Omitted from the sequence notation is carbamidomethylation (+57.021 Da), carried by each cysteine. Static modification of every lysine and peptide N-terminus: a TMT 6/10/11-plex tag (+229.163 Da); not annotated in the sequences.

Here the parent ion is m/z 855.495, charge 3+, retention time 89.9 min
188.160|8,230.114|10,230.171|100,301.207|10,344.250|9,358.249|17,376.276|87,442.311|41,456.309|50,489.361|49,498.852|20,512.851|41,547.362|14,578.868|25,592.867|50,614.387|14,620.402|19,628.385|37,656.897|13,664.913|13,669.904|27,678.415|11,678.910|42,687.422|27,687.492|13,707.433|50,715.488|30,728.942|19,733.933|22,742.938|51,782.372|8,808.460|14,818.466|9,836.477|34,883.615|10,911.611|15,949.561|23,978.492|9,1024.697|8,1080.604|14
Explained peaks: 376.276 is y1 +K, 489.361 is y2 +I, 620.402 is y3 +M, 707.433 is y4 +S, 836.477 is y5 +E, 949.561 is y6 +L, 1080.604 is y7 +M, 301.207 is b1 +A, 715.488 is b3 +GK, 358.249 is b3(2+), 911.611 is b5 +PV, 456.309 is b5(2+), 1024.697 is b6 +I, 512.851 is b6(2+), 592.867 is b7(2+) +C, 628.385 is b8(2+) +A, 678.910 is b9(2+) +T, 742.938 is b10(2+) +Q, 808.460 is b11(2+) +M, 818.466 is y5-H2O, 669.904 is b9-H2O(2+), 733.933 is b10-H2O(2+), 687.492 is a3, 883.615 is a5, 230.114 is int. TQ, 230.171 is whole tag
Peptide call: AGKPVICATQMLESMIK
Estimated probability: 99%
PTMs: only the fixed ones
Formula: C104[13C]12H201N24[15N]3O30S3
Theoretical neutral mass: 2563.4508 Da
Cleavages seen: 14 of 16
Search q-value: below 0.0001
From protein: Pyruvate kinase PKM (Pkm, P52480)
Taxon: Mus musculus
Precursor neutral mass: 2563.463 Da
Order taken from the database: G2-K3, P4-V5

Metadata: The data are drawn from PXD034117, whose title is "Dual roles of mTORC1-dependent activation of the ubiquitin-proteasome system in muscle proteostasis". Sample origin: Mus musculus. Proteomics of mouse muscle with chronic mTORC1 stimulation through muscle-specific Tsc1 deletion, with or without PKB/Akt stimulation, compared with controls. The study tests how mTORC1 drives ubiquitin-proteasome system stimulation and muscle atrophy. Recorded for this sample: material: skeletal muscle. Peptides were produced with trypsin as the protease. For these measurements the instrument was Q Exactive HF.